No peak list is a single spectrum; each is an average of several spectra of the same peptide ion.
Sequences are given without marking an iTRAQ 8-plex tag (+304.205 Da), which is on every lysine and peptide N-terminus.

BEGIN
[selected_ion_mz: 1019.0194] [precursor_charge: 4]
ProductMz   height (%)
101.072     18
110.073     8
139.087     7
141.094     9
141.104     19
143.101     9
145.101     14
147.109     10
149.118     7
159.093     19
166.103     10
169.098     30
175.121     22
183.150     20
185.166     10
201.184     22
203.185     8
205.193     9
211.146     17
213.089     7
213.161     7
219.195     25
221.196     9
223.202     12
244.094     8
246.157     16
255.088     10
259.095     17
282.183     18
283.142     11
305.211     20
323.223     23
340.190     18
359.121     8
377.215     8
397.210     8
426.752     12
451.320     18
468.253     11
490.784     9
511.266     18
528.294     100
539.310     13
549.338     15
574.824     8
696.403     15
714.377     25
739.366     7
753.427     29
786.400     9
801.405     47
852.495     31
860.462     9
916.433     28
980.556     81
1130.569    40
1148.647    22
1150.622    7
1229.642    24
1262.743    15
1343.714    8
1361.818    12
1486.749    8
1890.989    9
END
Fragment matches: 101.072 immonium Q, 141.104 internal-PA-CO, 159.093 immonium W, 169.098 internal-PA, 175.121 y1, 183.150 internal-PL-CO, 185.166 internal-LV-CO, 211.146 internal-PL, 213.161 internal-LV, 244.094 internal-NE, 246.157 y2, 282.183 internal-PAL, 283.142 internal-PGQ, 305.211 intact tag, 340.190 internal-PLE, 359.121 internal-DNE, 397.210 internal-PLEG, 468.253 internal-PLEGA, 511.266 y5-NH3, 528.294 y5, 549.338 b2, 696.403 b3, 714.377 y6, 753.427 b4, 801.405 y7, 852.495 b5, 916.433 y8, 980.556 b6, 1130.569 y10, 1148.647 b8, 1229.642 y11
What it could be: {"PFFGVQPALVDNEGNPLEGATEGSLVITDSWPGQAR": "90%"}
Modified residues: only the fixed ones
Calculated mass: 4072.0485 Da
Matched intensity: 67%
Bonds covered: 14 of 35
Taxon: Escherichia coli
Stretches of unproven order: P1-F2, P7-A8, L9-L25, I27-T28, P32-Q34

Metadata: This sample is of Escherichia coli origin. For these spectra the fragmentation method was HCD.